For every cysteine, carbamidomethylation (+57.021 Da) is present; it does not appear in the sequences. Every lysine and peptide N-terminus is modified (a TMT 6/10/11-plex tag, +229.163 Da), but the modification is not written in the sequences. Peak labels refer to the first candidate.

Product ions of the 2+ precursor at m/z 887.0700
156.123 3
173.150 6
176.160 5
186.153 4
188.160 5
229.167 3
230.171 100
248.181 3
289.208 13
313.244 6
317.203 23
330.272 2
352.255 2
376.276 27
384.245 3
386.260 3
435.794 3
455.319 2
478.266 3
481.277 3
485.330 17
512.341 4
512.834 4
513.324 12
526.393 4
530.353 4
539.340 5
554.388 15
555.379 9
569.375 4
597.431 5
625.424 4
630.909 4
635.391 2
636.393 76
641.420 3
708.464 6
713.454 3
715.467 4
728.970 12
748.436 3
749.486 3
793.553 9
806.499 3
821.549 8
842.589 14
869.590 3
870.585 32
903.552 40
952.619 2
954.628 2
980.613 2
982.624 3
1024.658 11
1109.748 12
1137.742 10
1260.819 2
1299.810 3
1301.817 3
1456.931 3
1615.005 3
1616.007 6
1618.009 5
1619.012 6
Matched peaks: 376.276 y1 +K; 539.340 y2 +Y; 636.393 y3 +P; 806.499 y5 +GI; 903.552 y6 +P; 1260.819 y7 +K; 630.909 y7²⁺; 1456.931 y9 +PV; 728.970 y9²⁺; 317.203 b1 +S; 513.324 b3 +PV; 870.585 b4 +K; 1024.658 b6 +PG; 512.834 b6²⁺; 1137.742 b7 +I; 569.375 b7²⁺; 289.208 a1; 386.260 a2; 485.330 a3; 842.589 a4; 1109.748 a7; 455.319 int KP; 512.341 int KPG; 554.388 int PVK; 625.424 int KPGI; 708.464 int PVKPG; 821.549 int PVKPGI; 230.171 intact tag
Candidates, best first:
* SPVKPGIPYK [very strong, 99%]
Mods: only the fixed ones
Formula: C76[13C]12H144N15[15N]3O19
Mass error: +4.8 ppm
Explained intensity: 77%
Cleavages seen: 8 of 9
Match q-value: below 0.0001
Stretches of unproven order: P2-V3

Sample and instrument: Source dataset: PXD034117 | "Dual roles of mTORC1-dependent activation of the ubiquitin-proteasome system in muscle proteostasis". The sample under study is from Mus musculus. Recorded for this sample: material: skeletal muscle. The digestion used trypsin. The peptides were measured on Q Exactive HF.